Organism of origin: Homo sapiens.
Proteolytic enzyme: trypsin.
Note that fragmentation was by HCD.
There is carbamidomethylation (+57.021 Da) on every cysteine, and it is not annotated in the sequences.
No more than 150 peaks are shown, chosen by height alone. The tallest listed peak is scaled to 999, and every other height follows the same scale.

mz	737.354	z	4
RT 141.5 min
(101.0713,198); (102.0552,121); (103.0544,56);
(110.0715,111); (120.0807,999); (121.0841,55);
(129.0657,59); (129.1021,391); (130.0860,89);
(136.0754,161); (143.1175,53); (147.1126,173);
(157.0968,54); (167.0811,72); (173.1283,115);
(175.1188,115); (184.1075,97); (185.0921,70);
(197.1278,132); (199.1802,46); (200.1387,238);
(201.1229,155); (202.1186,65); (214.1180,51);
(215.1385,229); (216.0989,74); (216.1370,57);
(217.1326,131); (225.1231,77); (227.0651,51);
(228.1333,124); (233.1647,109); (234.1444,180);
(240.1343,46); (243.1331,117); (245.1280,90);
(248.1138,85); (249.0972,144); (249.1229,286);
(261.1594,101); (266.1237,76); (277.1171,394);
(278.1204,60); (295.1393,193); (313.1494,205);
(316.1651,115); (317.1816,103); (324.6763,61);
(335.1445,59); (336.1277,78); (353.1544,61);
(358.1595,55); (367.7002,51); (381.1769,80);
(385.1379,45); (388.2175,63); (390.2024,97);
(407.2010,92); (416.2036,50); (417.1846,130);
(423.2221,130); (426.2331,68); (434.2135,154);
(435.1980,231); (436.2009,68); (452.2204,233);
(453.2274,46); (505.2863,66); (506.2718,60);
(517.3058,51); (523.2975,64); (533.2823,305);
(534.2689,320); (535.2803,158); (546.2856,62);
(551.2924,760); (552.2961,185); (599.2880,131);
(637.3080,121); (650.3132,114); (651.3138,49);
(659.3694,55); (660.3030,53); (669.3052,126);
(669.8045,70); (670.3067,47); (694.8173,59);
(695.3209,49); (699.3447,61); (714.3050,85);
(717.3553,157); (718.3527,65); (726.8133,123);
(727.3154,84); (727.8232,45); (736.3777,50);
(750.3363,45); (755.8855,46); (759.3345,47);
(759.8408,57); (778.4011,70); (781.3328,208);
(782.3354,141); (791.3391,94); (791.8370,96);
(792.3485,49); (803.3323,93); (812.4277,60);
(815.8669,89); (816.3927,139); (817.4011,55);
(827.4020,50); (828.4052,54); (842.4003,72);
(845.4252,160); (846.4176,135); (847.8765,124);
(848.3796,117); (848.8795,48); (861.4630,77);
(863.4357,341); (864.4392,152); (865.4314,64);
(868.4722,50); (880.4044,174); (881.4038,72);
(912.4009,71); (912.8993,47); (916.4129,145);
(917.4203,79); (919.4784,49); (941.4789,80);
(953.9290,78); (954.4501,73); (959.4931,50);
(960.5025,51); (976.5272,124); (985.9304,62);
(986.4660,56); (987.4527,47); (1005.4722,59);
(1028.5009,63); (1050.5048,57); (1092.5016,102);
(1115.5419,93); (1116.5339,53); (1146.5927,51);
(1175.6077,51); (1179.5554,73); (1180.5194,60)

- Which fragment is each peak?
  - 147.1126: y1
- 234.1444: y2
- 381.1769: y3
- 599.2880: y5
- 714.3050: y6
- 842.4003: y7
- 1005.4722: y8
- 1092.5016: y9
- 1179.5554: y10
- 669.3052: y12^2+
- 726.8133: y13^2+
- 791.3391: y14^2+
- 847.8765: y15^2+
- 912.4009: y16^2+
- 985.9304: y17^2+
- 865.4314: y23^3+
- 266.1237: b2
- 353.1544: b3
- 452.2204: b4
- 551.2924: b5
- 324.6763: b6^2+
- 863.4357: b8
- 976.5272: b9
- 129.1021: y1-H2O
- 130.0860: y1-NH3
- 216.1370: y2-H2O
- 317.1816: y3-CH4SO
- 388.2175: y4-CH4SO
- 650.3132: y6-CH4SO
- 987.4527: y8-H2O
- 1028.5009: y9-CH4SO
- 1115.5419: y10-CH4SO
- 637.3080: y12-CH4SO^2+
- 660.3030: y12-H2O^2+
- 694.8173: y13-CH4SO^2+
- 759.3345: y14-CH4SO^2+
- 880.4044: y16-CH4SO^2+
- 248.1138: b2-H2O
- 249.0972: b2-NH3
- 335.1445: b3-H2O
- 336.1277: b3-NH3
- 434.2135: b4-H2O
- 435.1980: b4-NH3
- 533.2823: b5-H2O
- 534.2689: b5-NH3
- 316.1651: b6-NH3^2+
- 717.3553: b7-H2O
- 845.4252: b8-H2O
- 846.4176: b8-NH3
- 423.2221: b8-H2O^2+
- 959.4931: b9-NH3
- 101.0713: a1
- 523.2975: a5
- 157.0968: PS-CO internal
- 167.0811: PS-H2O internal
- 185.0921: PS internal
- 197.1278: VP internal
- 215.1385: EL-CO internal
- 216.0989: SQ internal
- 225.1231: EL-H2O internal
- 233.1647: IF-CO internal
- 243.1331: EL internal
- 249.1229: FE-CO internal
- 261.1594: IF internal
- 277.1171: FE internal
- 295.1393: PSQ-H2O internal
- 313.1494: PSQ internal
- 358.1595: LED internal
- 390.2024: IFE internal
- 426.2331: PSQI internal
- 102.0552: E immonium
- 110.0715: H immonium
- 120.0807: F immonium
- 136.0754: Y immonium
- 121.0841: F immonium isotope
- 278.1204: FE internal isotope
- 436.2009: b4-NH3 isotope
- 453.2274: b4 isotope
- 552.2961: b5 isotope
- 651.3138: y6-CH4SO isotope
- 669.8045: y12^2+ isotope
- 670.3067: y12^2+ 2nd isotope
- 695.3209: y13-CH4SO^2+ isotope
- 718.3527: b7-H2O isotope
- 727.3154: y13^2+ isotope
- 727.8232: y13^2+ 2nd isotope
- 759.8408: y14-CH4SO^2+ isotope
- 791.8370: y14^2+ isotope
- 848.3796: y15^2+ isotope
- 848.8795: y15^2+ 2nd isotope
- 864.4392: b8 isotope
- 912.8993: y16^2+ isotope
- 960.5025: b9-NH3 isotope

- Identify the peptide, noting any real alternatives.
  1. QHSVVPSQIFELEDGTSSYKDFAM(+15.99)SK (prob. 90%)
2. QHSVVPSQIFELEDGTSSYKDAFM(+15.99)SK (prob. 5%)
These differ by one swap of neighbours.